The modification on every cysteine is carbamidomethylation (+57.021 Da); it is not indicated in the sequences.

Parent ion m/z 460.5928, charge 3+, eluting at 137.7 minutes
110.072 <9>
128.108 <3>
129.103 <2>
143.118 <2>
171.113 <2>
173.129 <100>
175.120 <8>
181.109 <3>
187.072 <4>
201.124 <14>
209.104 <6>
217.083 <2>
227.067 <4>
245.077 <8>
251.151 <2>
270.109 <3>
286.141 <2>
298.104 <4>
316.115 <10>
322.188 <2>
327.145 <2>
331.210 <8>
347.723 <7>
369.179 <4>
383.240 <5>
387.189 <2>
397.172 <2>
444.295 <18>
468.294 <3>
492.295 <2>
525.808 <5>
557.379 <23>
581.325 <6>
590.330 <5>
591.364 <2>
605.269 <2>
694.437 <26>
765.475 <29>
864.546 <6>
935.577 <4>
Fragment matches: y1 +R (175.12), y3 +GV (331.21), y4 +L (444.30), y5 +I (557.38), y6 +H (694.44), y6++ (347.72), y7 +A (765.48), y7++ (383.24), y8 +V (864.55), y9 +A (935.58), y9++ (468.29), y10++ +D (525.81), y11++ +E (590.33), b2 +SL (201.12), y11-H2O++ (581.33), a2 (173.13), internal AV-CO (143.12), internal AV (171.11), internal AH-CO (181.11), internal DA (187.07), internal AH (209.10), internal ED-CO (217.08), internal ED-H2O (227.07), internal ED (245.08), internal HI (251.15), internal DAV (286.14), internal EDA-H2O (298.10), internal EDA (316.12), internal AHI (322.19), Imm-H (110.07)
Proposed sequence: SLEDAVAHILGVR - 99%
Modifications: none; Elemental formula: C60H102N18O19; Precursor mass error: -0.2 ppm; Backbone bonds with an ion: 10 of 12; Precursor neutral mass: 1378.757 Da

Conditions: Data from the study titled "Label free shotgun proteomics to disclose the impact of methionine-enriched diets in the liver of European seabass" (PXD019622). The sample was obtained from Dicentrarchus labrax. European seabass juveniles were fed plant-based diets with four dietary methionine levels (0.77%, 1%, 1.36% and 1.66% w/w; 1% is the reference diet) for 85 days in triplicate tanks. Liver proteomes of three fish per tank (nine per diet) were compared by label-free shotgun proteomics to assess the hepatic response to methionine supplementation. Experimental condition: material: liver; time: 85 days of feeding. The protease used was trypsin. Which instrument? Q Exactive.